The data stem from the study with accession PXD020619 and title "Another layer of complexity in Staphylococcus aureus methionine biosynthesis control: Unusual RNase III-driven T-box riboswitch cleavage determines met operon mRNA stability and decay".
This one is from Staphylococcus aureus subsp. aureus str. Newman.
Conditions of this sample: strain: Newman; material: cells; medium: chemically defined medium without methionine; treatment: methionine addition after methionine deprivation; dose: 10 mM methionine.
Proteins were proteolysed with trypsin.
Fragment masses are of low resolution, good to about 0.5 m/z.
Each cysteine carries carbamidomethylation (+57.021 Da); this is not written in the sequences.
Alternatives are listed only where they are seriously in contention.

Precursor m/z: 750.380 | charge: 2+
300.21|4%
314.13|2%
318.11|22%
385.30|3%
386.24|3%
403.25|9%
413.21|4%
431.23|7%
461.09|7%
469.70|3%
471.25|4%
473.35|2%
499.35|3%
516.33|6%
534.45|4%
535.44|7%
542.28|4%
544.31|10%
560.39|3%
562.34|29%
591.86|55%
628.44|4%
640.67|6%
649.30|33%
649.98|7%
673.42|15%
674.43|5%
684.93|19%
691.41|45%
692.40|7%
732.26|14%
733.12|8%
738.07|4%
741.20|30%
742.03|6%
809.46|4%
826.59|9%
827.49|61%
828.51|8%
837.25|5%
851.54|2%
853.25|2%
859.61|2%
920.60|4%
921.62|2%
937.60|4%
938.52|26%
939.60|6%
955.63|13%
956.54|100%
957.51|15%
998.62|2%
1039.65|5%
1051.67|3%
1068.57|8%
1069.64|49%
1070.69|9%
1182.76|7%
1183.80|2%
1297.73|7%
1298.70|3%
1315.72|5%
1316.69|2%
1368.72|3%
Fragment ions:
* 314.13 = y2
* 562.34 = y4
* 691.41 = y5
* 827.49 = y6
* 956.54 = y7
* 1069.64 = y8
* 535.44 = y8 2+
* 1182.76 = y9
* 591.86 = y9 2+
* 649.30 = y10 2+
* 1368.72 = y11
* 684.93 = y11 2+
* 318.11 = b3
* 431.23 = b4
* 544.31 = b5
* 673.42 = b6
* 938.52 = b8
* 1039.65 = b9
* 1315.72 = b11
* 1051.67 = y8-H2O
* 300.21 = b3-H2O
* 413.21 = b4-H2O
* 920.60 = b8-H2O
* 403.25 = a4
* 516.33 = a5
* 741.20 = precursor-H2O 2+
* 692.40 = y5 isotope
* 828.51 = y6 isotope
* 957.51 = y7 isotope
* 1070.69 = y8 isotope
* 1183.80 = y9 isotope
* 1316.69 = b11 isotope
First choice: MADLLEK(+8)ETFER(+10) (confidence 0.99)
Modified residues: a heavy SILAC label on K7 and a heavy SILAC label on R12
Bond coverage: 11 of 11
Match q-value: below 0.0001
Protein: Adenylosuccinate synthetase (purA, P65884)
Protein positions: 147-158
Order taken from the database: none